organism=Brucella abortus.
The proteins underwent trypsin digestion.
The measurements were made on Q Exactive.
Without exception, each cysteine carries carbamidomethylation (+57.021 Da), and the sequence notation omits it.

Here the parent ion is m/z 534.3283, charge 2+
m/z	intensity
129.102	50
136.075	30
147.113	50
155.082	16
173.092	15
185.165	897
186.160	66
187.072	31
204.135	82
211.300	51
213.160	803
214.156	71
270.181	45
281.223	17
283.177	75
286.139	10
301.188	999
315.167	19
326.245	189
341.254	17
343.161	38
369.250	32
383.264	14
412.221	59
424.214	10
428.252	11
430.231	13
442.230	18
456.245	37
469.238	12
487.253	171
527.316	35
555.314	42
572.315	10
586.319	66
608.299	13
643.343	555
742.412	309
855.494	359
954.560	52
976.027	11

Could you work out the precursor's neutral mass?
(m/z − 1.00728) × 2 = 1066.642 Da.

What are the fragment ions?
147.113 y1 +K | 204.135 y2 +G | 301.188 y3 +P | 430.231 y4 +E | 487.253 y5 +G | 586.319 y6 +V | 643.343 y7 +G | 742.412 y8 +V | 855.494 y9 +L | 428.252 y9++ | 954.560 y10 +V | 213.160 b2 +IV | 326.245 b3 +L | 129.102 y1-H2O | 283.177 y3-H2O | 412.221 y4-H2O | 469.238 y5-H2O | 185.165 a2 | 155.082 int. PG | 187.072 int. GE | 270.181 int. LVG | 286.139 int. VGE | 343.161 int. GVGE | 369.250 int. VLVG

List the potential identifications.
IVLVGVGEPGK - 99%

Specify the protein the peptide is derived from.
Probable cytosol aminopeptidase (pepA, Q57E51), residues 74 to 84.

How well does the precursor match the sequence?
The calculated m/z is 534.3266, so the error is +3.2 ppm.

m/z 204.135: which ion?
What appears at m/z 204.135 is y2, namely the last 2 residues (GK), charge 1+.